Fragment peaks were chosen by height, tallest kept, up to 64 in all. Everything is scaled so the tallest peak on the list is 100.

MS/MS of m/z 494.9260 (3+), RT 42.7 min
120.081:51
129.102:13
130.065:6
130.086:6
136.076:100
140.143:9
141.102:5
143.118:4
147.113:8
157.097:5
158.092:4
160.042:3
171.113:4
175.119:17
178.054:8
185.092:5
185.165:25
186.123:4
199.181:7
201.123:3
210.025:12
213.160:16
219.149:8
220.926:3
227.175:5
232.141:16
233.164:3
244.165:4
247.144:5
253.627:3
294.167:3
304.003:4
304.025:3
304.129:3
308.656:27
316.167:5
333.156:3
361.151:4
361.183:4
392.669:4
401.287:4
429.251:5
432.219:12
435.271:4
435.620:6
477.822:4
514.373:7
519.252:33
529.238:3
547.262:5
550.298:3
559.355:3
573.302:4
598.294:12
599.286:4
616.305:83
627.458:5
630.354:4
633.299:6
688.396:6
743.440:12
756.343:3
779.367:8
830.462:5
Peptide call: VLIGSSFYPSAEGR [99%]
Calculated mass: 1481.7514 Da; Precursor error: +3.2 ppm; From protein: Inactive protein-arginine deiminase type-6 (PADI6, Q6TGC4); Location: 437-450; Protein's organism: Homo sapiens; Residues whose order the peaks leave open: V1-L2, I3-F7
Fragment ions:
120.081: immonium F
136.076: immonium Y
143.118: internal-IG-CO
157.097: internal-PS-CO
158.092: y1-NH3
171.113: internal-IG
175.119: y1
185.092: internal-PS
185.165: a2
199.181: internal-LI-CO
213.160: b2
227.175: internal-LI
232.141: y2
308.656: y6^2+
361.183: y3
432.219: y4
519.252: y5
598.294: y6-H2O
616.305: y6
779.367: y7

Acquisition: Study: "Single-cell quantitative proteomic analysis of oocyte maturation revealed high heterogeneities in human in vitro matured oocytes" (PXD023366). Origin (species): Homo sapiens. Sample conditions: material: oocyte (single cell); time: germinal vesicle stage; treatment: none (immature). Digested with trypsin. Acquisition: HCD on Q Exactive HF.